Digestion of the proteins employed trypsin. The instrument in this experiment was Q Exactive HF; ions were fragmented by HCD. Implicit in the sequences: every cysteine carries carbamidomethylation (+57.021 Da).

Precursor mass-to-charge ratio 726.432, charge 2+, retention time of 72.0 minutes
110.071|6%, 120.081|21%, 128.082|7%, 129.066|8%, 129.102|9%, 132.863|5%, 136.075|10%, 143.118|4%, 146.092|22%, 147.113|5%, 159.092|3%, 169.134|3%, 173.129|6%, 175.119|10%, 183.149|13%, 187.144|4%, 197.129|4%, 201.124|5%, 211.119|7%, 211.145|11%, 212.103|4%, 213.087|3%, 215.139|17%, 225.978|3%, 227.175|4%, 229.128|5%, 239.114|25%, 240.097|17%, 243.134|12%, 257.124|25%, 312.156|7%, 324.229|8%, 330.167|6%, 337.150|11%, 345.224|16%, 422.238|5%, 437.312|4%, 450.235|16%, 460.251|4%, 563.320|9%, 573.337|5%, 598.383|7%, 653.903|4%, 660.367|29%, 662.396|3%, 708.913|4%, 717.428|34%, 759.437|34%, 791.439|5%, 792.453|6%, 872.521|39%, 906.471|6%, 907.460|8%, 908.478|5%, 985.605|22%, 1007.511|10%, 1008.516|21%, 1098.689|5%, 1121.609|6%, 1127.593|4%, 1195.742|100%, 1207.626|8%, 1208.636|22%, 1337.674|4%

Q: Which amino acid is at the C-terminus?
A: Arginine [R].

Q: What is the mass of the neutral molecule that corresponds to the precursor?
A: (m/z − 1.00728) × 2 = 1450.849 Da.

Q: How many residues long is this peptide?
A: Peptide length = 13 residues.

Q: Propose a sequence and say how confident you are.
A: {"QQPLLLVSLDGLR": "very high"}

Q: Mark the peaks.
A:
1195.742: y11
872.521: y8
759.437: y7
717.428: precursor-H2O²⁺
660.367: y6
239.114: b2-H2O
257.124: b2
985.605: y9
240.097: b2-NH3
345.224: y3
450.235: b4-NH3
183.149: int PL-CO
211.145: int PL
337.150: b3-NH3
175.119: y1
563.320: b5-NH3
324.229: int PLL
173.129: int SL-CO
229.128: a2
1098.689: y10
201.124: int SL
573.337: y5
437.312: int PLLL
460.251: y4
227.175: int LL
Probably mixed in: LESLTDEINFLR/2 at m/z 725.38, with b2 243.134, b3 330.167, y5 662.396, y6 791.439, y7 906.471, y8 1007.511, y10 1207.626